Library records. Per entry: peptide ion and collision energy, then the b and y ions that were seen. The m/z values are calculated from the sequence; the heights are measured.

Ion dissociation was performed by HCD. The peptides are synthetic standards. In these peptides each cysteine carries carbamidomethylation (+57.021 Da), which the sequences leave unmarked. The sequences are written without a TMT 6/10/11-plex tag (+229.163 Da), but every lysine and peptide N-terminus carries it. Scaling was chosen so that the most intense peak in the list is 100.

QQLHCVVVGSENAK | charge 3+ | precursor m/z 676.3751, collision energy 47
(358.229, 30) b1
(368.719, 44) b4++
(376.276, 21) y1
(447.313, 13) y2
(448.734, 19) b5++
(486.287, 100) b2
(498.268, 2) b6++
(561.356, 8) y3
(599.371, 95) b3
(690.398, 2) y4
(736.430, 15) b4
(777.430, 2) y5
(834.452, 6) y6
(835.448, 2) y13++
(896.461, 2) b5
(933.520, 2) y7
(1032.589, 1) y8

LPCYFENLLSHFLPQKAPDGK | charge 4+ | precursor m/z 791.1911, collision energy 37
(343.254, 24) b1
(376.276, 4) y1
(433.297, 26) y2
(537.340, 5) y6++
(548.324, 3) y3
(566.003, 7) y11+++
(595.014, 4) y12+++
(600.338, 10) b3
(601.369, 4) y7++
(645.377, 24) y4
(649.895, 100) y8++
(706.437, 41) y9++
(716.414, 10) y5
(751.432, 1) y16+++
(763.401, 26) b4
(779.971, 29) y10++
(802.411, 6) b11++
(816.117, 2) b16+++
(839.796, 3) b17+++
(848.501, 16) y11++
(875.945, 9) b12++
(892.017, 27) y12++
(910.469, 13) b5
(932.487, 6) b13++
(940.503, 6) y20+++
(948.559, 11) y13++
(1005.101, 2) y14++
(1039.512, 13) b6
(1062.123, 2) y15++
(1073.672, 1) y6
(1126.644, 3) y16++
(1153.555, 23) b7
(1266.639, 12) b8
(1298.783, 12) y8
(1379.723, 9) b9
(1411.867, 2) y9
(1466.755, 9) b10

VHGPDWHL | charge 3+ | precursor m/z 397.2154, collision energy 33
(132.102, 9) y1
(233.652, 93) b2++
(262.163, 18) b3++
(269.161, 40) y2
(310.690, 3) b4++
(329.239, 100) b1
(334.164, 22) y5++
(362.674, 3) y6++
(368.203, 43) b5++
(431.204, 2) y7++
(455.240, 12) y3
(461.243, 3) b6++
(466.298, 34) b2
(523.319, 22) b3
(529.772, 1) b7++
(570.267, 13) y4
(667.320, 6) y5
(724.341, 4) y6
(735.399, 14) b5
(921.478, 4) b6

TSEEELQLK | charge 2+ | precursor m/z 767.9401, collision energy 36
(331.218, 43) b1
(376.276, 100) y1
(418.250, 20) b2
(489.360, 69) y2
(547.292, 38) b3
(617.418, 49) y3
(676.335, 44) b4
(730.502, 45) y4
(805.378, 87) b5
(859.545, 30) y5
(918.462, 57) b6
(988.588, 28) y6
(1046.520, 78) b7
(1117.630, 14) y7
(1159.604, 38) b8
(1204.662, 34) y8

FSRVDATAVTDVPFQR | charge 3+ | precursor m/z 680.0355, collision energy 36
(175.119, 22) y1
(274.153, 3) y4++
(303.178, 2) y2
(310.690, 7) b3++
(377.239, 2) b1
(417.737, 72) b5++
(450.246, 2) y3
(453.256, 4) b6++
(464.271, 1) b2
(503.780, 9) b7++
(539.298, 20) b8++
(547.299, 31) y4
(588.832, 15) b9++
(620.372, 1) b3
(639.356, 8) b10++
(646.367, 74) y5
(696.870, 100) b11++
(746.404, 18) b12++
(761.394, 11) y6
(794.930, 3) b13++
(831.434, 2) y15++
(834.467, 3) b5
(862.442, 23) y7
(868.464, 2) b14++
(905.504, 4) b6
(932.494, 4) b15++
(961.510, 11) y8
(1006.552, 2) b7
(1032.547, 8) y9
(1077.589, 6) b8
(1133.595, 6) y10
(1176.657, 2) b9
(1204.632, 22) y11
(1319.659, 2) y12
(1392.732, 7) b11
(1418.727, 2) y13
(1491.800, 2) b12

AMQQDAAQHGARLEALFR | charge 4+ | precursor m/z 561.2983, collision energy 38
(175.119, 46) y1
(301.207, 33) b1
(322.187, 9) y2
(390.556, 27) y10+++
(432.248, 100) b2
(480.600, 11) y13+++
(488.290, 10) y8++
(506.309, 19) y4
(516.801, 71) y9++
(560.306, 75) b3
(585.331, 93) y10++
(649.360, 60) y11++
(684.878, 66) y12++
(688.365, 6) b4
(720.397, 64) y13++
(748.435, 11) y6
(777.910, 47) y14++
(803.392, 34) b5
(804.417, 10) b13++
(841.940, 10) y15++
(874.429, 9) b6
(945.466, 9) b7

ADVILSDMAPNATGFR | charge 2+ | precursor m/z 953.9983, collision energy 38
(175.119, 19) y1
(301.207, 18) b1
(322.187, 3) y2
(379.209, 5) y3
(416.234, 100) b2
(480.257, 4) y4
(515.303, 55) b3
(551.294, 10) y5
(628.387, 46) b4
(665.337, 1) y6
(741.471, 19) b5
(762.389, 19) y7
(828.503, 7) b6
(833.426, 8) y8
(943.530, 39) b7
(964.467, 59) y9
(1074.570, 12) b8
(1079.494, 8) y10
(1145.607, 17) b9
(1166.526, 24) y11
(1279.610, 25) y12
(1356.703, 2) b11
(1392.694, 17) y13
(1491.762, 18) y14
(1606.789, 7) y15

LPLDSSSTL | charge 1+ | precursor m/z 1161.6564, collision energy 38
(233.150, 4) y2
(343.254, 100) b1
(440.307, 12) b2
(553.391, 9) b3
(668.418, 36) b4
(755.450, 6) b5
(819.409, 4) y8
(842.482, 4) b6
(929.514, 3) b7

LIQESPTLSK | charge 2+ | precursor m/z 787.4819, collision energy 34
(343.254, 100) b1
(376.276, 30) y1
(456.338, 73) b2
(463.308, 39) y2
(576.392, 15) y3
(584.397, 43) b3
(677.440, 8) y4
(713.440, 69) b4
(774.492, 98) y5
(800.472, 59) b5
(861.524, 72) y6
(990.567, 36) y7
(998.572, 12) b7
(1111.656, 15) b8
(1118.625, 48) y8
(1198.688, 9) b9
(1231.710, 49) y9

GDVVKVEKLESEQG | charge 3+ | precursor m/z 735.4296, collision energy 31
(204.098, 29) y2
(287.192, 10) b1
(402.219, 97) b2
(479.310, 45) b5++
(501.287, 19) b3
(528.845, 42) b6++
(593.366, 90) b7++
(600.355, 23) b4
(771.995, 19) b8++
(802.967, 26) y10++
(828.537, 26) b9++
(852.501, 13) y11++
(893.058, 23) b10++
(902.035, 100) y12++
(936.574, 13) b11++
(1001.095, 32) b12++
(1019.557, 26) y7
(1148.600, 16) y8
(1247.668, 16) y9